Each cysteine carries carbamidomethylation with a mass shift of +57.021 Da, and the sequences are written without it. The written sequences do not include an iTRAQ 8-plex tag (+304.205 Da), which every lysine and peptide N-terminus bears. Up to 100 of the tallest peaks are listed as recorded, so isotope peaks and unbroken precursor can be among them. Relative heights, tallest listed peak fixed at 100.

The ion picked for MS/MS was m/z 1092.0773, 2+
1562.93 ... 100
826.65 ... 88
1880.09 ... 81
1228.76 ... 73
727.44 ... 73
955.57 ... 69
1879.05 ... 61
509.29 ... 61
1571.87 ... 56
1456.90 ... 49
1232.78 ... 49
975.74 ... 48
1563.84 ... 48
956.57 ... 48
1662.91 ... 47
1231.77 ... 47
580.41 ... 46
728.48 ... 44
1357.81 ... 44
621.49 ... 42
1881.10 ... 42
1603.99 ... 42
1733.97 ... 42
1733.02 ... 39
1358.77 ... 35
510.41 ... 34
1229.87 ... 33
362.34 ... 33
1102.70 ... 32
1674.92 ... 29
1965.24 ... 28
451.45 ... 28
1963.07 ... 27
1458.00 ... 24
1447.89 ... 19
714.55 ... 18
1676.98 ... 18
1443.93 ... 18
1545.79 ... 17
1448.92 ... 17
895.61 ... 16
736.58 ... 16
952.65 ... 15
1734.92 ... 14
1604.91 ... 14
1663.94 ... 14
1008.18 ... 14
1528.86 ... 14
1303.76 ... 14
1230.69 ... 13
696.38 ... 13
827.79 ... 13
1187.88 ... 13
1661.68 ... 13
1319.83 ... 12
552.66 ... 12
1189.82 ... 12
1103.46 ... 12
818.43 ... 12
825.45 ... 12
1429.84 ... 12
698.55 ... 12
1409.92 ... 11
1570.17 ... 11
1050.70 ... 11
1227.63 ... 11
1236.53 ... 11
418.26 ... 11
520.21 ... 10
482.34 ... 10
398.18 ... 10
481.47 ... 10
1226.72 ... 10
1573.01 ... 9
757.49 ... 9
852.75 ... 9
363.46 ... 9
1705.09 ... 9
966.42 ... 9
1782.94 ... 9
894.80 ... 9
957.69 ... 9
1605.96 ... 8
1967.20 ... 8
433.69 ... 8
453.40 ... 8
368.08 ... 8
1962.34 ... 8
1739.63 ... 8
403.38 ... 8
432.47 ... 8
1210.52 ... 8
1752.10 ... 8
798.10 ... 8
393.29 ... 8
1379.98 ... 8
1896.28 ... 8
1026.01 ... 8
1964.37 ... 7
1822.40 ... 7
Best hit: GFAFVEFESEDVAK
Estimated confidence: 0.99
Chemical formula: C87[13C]14H151N21[15N]2O30 | Backbone bonds with an ion: 11 of 13 | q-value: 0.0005 | Protein match: MKI67 FHA domain-interacting nucleolar phosphoprotein (Nifk, Q5RJM0) | Protein positions: 86-99
Peak assignments: 451.45 y1 | 621.49 y3 | 736.58 y4 | 952.65 y6 | 1228.76 y8 | 1357.81 y9 | 1456.90 y10 | 1603.99 y11 | 1674.92 y12 | 362.34 b1 | 509.29 b2 | 580.41 b3 | 727.44 b4 | 826.65 b5 | 955.57 b6 | 1102.70 b7 | 1231.77 b8 | 1447.89 b10 | 1562.93 b11 | 1733.02 b13 | 1210.52 y8-18 | 1429.84 b10-18 | 481.47 a2 | 552.66 a3 | 363.46 b1 isotope | 728.48 b4 isotope | 827.79 b5 isotope | 956.57 b6 isotope | 1229.87 y8 isotope | 1358.77 y9 isotope | 1448.92 b10 isotope | 1458.00 y10 isotope | 1563.84 b11 isotope | 1604.91 y11 isotope | 1733.97 b13 isotope

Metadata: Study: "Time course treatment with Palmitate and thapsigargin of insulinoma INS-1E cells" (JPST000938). The analysed material came from Rattus rattus. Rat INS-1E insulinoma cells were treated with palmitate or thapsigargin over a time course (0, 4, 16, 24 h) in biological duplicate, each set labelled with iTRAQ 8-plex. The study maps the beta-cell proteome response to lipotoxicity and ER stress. The sample: material: INS-1E insulinoma cells; strain: INS-1E. Proteolysis was carried out with trypsin. Fragmentation by CID; spectra measured on LTQ Orbitrap Velos. The fragment scans are low resolution (about ±0.5 m/z).